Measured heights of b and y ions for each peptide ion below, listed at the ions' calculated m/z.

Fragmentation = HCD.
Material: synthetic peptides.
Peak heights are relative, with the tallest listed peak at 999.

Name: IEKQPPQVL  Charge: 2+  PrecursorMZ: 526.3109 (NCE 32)
132.102 (150) y1
231.170 (220) y2
243.134 (290) b2
298.674 (30) b5²⁺
347.200 (70) b6²⁺
359.229 (20) y3
371.229 (50) b3
405.248 (30) y7²⁺
411.229 (150) b7²⁺
456.282 (120) y4
460.764 (40) b8²⁺
499.287 (290) b4
553.334 (999) y5
596.340 (90) b5
681.393 (20) y6
693.393 (60) b6
809.488 (270) y7
821.452 (300) b7
920.520 (70) b8
938.531 (150) y8

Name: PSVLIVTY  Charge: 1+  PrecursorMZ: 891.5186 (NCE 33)
185.092 (100) b2
283.129 (60) y2
284.160 (599) b3
382.197 (10) y3
397.245 (999) b4
510.329 (430) b5
609.397 (110) b6
710.445 (30) b7

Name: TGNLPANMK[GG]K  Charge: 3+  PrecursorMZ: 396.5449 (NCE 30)
147.113 (190) y1
159.076 (350) b2
260.649 (20) y3²⁺
273.119 (999) b3
386.203 (460) b4
389.251 (430) y2
401.716 (410) y6²⁺
458.258 (30) y7²⁺
483.256 (180) b5
520.291 (330) y3
554.293 (50) b6
634.334 (400) y4
668.336 (20) b7
705.371 (300) y5
802.424 (410) y6
915.508 (20) y7

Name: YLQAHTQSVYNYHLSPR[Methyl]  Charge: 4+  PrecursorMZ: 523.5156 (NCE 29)
189.135 (60) y1
277.155 (150) b2
286.187 (50) y2
312.185 (200) y5²⁺
373.219 (190) y3
393.716 (70) y6²⁺
405.213 (10) b3
450.738 (60) y7²⁺
486.303 (310) y4
514.762 (40) b9²⁺
532.270 (150) y8²⁺
539.271 (360) y13³⁺
562.950 (230) y14³⁺
581.804 (50) y9²⁺
596.293 (10) b10²⁺
605.636 (559) y15³⁺
613.309 (30) b5
623.362 (230) y5
625.320 (200) y10²⁺
643.331 (999) y16³⁺
653.315 (40) b11²⁺
689.349 (90) y11²⁺
714.357 (10) b6
739.873 (230) y12²⁺
786.426 (70) y6
808.402 (130) y13²⁺
843.921 (70) y14²⁺
900.469 (60) y7
1028.516 (10) b9
1063.532 (50) y8
1249.632 (10) y10
1305.622 (10) b11

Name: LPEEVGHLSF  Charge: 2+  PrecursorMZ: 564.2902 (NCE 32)
166.086 (180) y1
211.144 (110) b2
253.118 (290) y2
340.187 (40) b3
366.202 (50) y3
381.693 (410) b7²⁺
438.235 (50) b8²⁺
469.229 (60) b4
481.751 (80) b9²⁺
503.261 (70) y4
507.748 (999) y9²⁺
560.283 (150) y5
568.298 (20) b5
625.319 (60) b6
659.351 (100) y6
762.378 (440) b7
788.394 (180) y7
875.462 (40) b8
917.436 (260) y8
962.494 (10) b9
1014.489 (190) y9

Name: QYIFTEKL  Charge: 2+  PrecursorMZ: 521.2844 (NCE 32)
132.102 (180) y1
260.197 (609) y2
292.129 (220) b2
319.181 (60) y5²⁺
389.239 (210) y3
405.213 (110) b3
455.737 (260) b7²⁺
490.287 (619) y4
637.356 (999) y5
750.440 (370) y6
913.503 (70) y7

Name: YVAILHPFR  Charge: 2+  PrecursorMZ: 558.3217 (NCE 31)
175.119 (120) y1
263.139 (480) b2
278.653 (70) y4²⁺
322.187 (10) y2
334.176 (420) b3
391.737 (70) y6²⁺
419.240 (450) y3
427.256 (290) y7²⁺
447.260 (100) b4
476.790 (70) y8²⁺
556.299 (509) y4
560.344 (20) b5
669.383 (589) y5
697.403 (70) b6
782.467 (260) y6
853.504 (999) y7
952.573 (50) y8

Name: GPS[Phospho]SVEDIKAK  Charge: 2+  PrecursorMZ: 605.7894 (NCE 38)
147.113 (440) y1
155.081 (480) b2
218.150 (799) y2
322.080 (210) b3
346.245 (739) y3
445.253 (30) y8²⁺
459.329 (569) y4
574.356 (410) y5
703.398 (999) y6
802.467 (330) y7
889.499 (450) y8
1056.497 (40) y9

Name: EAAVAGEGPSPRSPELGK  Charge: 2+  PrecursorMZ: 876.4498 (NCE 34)
147.113 (120) y1
201.087 (440) b2
204.134 (320) y2
272.124 (999) b3
317.218 (210) y3
371.193 (250) b4
442.230 (60) b5
499.251 (40) b6
534.296 (30) y10²⁺
543.314 (90) y5
562.807 (140) y11²⁺
627.328 (40) y12²⁺
628.294 (20) b7
630.346 (70) y6
655.839 (170) y13²⁺
691.357 (260) y14²⁺
740.891 (150) y15²⁺
776.410 (140) y16²⁺
786.447 (30) y7
811.928 (30) y17²⁺
883.500 (270) y8
966.453 (10) b11
970.532 (60) y9
1067.584 (440) y10
1122.554 (40) b12
1124.606 (959) y11
1209.586 (40) b13
1253.648 (320) y12
1306.639 (10) b14
1310.670 (889) y13
1381.707 (979) y14
1435.681 (160) b15
1480.775 (130) y15
1548.765 (60) b16
1551.812 (50) y16
1605.787 (40) b17

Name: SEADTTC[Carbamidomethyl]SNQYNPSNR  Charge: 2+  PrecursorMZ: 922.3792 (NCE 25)
175.119 (30) y1
217.082 (70) b2
288.119 (20) b3
473.247 (999) y4
504.194 (100) b5
587.290 (280) y5
750.353 (160) y6
814.342 (100) y14²⁺
878.411 (80) y7
992.454 (40) y8
1079.486 (180) y9
1094.406 (40) b10
1239.517 (210) y10
1257.469 (90) b11
1340.565 (90) y11
1371.512 (140) b12

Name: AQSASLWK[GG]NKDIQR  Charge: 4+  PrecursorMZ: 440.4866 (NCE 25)
175.119 (30) y1
200.103 (200) b2
287.135 (30) b3
303.178 (50) y2
330.195 (10) y5²⁺
339.193 (10) y7³⁺
358.172 (20) b4
387.217 (110) y6²⁺
401.219 (120) y8³⁺
416.262 (80) y3
438.914 (30) y9³⁺
445.204 (60) b5
467.925 (50) y10³⁺
491.604 (30) y11³⁺
508.286 (549) y7²⁺
520.615 (120) y12³⁺
531.289 (110) y4
558.288 (70) b6
601.325 (999) y8²⁺
657.867 (220) y9²⁺
659.383 (30) y5
701.383 (629) y10²⁺
736.902 (60) y11²⁺
773.426 (50) y6
780.418 (10) y12²⁺
1015.564 (10) y7